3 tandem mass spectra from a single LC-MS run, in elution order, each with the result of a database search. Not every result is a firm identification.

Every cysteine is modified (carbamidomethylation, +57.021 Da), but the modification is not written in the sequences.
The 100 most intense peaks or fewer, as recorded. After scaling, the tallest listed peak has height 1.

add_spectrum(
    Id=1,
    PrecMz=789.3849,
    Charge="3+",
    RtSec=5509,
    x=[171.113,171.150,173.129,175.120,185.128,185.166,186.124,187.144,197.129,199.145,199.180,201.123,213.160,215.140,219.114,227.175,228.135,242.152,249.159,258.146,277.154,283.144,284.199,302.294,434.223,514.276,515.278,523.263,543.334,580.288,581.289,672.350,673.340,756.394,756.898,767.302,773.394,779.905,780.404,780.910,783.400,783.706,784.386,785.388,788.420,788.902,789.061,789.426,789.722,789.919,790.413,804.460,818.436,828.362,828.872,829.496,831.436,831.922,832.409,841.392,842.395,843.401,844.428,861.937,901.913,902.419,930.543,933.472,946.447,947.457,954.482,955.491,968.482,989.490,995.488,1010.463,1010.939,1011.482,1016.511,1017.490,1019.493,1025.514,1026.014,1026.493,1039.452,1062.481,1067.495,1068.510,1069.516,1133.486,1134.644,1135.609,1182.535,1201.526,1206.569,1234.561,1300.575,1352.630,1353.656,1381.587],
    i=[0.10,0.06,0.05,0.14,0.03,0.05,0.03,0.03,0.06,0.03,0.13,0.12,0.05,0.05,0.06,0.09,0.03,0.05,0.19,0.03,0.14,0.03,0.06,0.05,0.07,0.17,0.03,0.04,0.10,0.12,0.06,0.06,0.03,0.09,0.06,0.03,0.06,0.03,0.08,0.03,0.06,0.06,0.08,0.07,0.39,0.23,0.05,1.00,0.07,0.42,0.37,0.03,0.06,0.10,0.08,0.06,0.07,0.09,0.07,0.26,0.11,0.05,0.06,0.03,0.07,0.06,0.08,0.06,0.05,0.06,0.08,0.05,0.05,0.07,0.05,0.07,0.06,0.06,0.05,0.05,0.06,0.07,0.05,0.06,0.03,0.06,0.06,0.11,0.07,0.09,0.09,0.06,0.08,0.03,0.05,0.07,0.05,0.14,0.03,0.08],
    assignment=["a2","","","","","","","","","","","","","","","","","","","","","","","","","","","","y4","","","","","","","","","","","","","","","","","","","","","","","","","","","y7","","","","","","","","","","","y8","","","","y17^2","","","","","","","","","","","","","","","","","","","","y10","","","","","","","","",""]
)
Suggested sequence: TPMQWTDGENAGFTTGKPWLK with an M+1 precursor
Reliability: 0.70
Alternatives: none close

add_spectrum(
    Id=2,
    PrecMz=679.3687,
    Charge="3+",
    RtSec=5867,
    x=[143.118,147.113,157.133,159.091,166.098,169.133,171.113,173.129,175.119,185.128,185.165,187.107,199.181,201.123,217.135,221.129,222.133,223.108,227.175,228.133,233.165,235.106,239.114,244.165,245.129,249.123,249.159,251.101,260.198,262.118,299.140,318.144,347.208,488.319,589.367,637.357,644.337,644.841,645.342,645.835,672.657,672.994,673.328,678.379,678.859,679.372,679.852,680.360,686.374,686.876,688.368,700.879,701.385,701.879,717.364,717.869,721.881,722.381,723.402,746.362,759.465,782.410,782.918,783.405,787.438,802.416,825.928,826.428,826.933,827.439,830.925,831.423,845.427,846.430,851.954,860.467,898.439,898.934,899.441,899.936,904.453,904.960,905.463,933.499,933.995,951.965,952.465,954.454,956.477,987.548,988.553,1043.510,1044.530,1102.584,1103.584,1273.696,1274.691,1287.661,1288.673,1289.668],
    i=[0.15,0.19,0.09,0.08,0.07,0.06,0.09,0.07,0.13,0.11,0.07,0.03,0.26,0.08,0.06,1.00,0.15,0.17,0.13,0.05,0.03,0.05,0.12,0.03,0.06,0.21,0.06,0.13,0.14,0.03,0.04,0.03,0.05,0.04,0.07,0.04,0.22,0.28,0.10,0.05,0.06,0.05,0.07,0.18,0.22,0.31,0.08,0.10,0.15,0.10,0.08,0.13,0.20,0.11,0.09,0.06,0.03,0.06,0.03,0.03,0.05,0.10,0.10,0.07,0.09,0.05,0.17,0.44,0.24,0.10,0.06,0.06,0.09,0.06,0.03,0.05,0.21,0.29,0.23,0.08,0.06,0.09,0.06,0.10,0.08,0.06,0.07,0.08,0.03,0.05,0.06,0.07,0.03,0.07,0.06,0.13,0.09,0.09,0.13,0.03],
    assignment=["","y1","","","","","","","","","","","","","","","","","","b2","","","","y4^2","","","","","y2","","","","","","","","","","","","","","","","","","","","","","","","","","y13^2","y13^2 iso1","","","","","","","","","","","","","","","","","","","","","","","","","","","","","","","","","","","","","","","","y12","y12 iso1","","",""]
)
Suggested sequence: NILFICGGAFPDLENIIK with an M+2 precursor
Reliability: 0.25
Alternatives: none close

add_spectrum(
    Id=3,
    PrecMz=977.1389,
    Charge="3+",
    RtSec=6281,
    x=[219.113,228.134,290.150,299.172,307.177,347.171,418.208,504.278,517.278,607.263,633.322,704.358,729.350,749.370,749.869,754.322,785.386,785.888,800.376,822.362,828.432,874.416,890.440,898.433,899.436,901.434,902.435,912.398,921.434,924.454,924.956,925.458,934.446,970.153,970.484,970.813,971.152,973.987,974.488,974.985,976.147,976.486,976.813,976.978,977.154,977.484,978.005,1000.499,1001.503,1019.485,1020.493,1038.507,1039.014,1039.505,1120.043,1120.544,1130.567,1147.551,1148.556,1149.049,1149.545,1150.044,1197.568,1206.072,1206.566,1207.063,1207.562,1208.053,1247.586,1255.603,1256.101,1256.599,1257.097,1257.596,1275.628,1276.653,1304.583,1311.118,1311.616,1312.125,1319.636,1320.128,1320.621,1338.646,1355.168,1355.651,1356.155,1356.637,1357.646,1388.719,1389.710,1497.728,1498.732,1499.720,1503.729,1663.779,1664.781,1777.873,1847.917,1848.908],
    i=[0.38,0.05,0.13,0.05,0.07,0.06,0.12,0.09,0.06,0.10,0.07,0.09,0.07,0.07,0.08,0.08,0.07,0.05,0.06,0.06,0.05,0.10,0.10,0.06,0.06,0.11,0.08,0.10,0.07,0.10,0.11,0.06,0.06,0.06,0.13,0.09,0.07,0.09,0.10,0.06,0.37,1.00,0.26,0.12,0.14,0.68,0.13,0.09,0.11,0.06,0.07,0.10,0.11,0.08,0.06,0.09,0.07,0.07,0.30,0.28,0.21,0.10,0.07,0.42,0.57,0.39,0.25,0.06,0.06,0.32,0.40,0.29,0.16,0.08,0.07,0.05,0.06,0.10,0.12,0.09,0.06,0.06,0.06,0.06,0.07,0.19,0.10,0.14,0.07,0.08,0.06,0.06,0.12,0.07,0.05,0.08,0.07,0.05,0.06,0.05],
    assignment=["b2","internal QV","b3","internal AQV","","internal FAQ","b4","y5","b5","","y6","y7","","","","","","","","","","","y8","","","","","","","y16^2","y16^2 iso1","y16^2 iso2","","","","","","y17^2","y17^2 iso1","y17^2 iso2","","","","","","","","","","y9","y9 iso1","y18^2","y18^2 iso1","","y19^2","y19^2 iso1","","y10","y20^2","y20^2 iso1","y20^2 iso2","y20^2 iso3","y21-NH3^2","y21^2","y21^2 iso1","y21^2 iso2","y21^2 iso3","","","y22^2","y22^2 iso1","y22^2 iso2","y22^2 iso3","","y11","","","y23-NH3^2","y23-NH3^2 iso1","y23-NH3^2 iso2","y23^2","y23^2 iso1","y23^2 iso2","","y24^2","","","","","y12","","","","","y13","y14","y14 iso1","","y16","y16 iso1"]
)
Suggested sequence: AFAQVDGYEVALCDIKQEWAEGGKDK with an M+2 precursor
Reliability: 0.99
Alternatives: none close
Elemental formula: C129H195N33O43S
Calculated monoisotopic mass: 2926.3807 Da
Bonds covered: 19 of 25

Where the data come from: The digest was prepared with trypsin.